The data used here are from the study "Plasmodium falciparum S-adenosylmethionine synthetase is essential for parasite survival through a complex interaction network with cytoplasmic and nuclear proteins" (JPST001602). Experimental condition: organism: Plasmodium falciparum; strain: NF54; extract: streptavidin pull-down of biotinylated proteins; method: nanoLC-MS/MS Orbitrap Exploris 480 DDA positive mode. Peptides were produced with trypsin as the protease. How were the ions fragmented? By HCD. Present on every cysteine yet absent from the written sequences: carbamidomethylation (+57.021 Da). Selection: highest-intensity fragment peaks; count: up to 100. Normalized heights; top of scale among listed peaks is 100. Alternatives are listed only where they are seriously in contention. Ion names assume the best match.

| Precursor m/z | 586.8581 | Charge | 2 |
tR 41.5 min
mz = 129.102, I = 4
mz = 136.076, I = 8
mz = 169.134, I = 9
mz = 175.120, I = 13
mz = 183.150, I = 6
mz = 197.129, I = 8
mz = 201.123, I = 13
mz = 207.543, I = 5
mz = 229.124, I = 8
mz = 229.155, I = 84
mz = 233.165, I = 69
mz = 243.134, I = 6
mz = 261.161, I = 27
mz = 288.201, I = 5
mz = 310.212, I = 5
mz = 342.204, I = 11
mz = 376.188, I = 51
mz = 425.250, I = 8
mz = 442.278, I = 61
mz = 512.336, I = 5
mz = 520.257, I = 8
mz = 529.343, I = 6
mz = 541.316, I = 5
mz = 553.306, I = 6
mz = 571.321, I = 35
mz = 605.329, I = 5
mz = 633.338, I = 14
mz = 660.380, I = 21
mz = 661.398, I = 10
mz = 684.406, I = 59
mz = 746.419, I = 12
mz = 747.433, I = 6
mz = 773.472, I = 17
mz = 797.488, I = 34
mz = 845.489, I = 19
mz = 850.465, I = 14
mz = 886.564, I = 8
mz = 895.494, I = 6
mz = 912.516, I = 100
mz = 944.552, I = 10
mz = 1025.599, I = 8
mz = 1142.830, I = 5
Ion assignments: 201.123 -> a_2, 229.155 -> y_2, 310.212 -> y_3-18, 520.257 -> b_5, 633.338 -> b_6, 746.419 -> b_7, 845.489 -> b_8, 944.552 -> b_9
Suggested sequence: IDGPHLIVVPL, 0.99
Modified residues: none; Chemical formula: C56H93N13O14; Calculated monoisotopic mass: 1171.6965 Da; Precursor mass error: +4.4 ppm; Bond coverage: 5 of 10; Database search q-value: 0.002; Precursor neutral mass: 1171.702 Da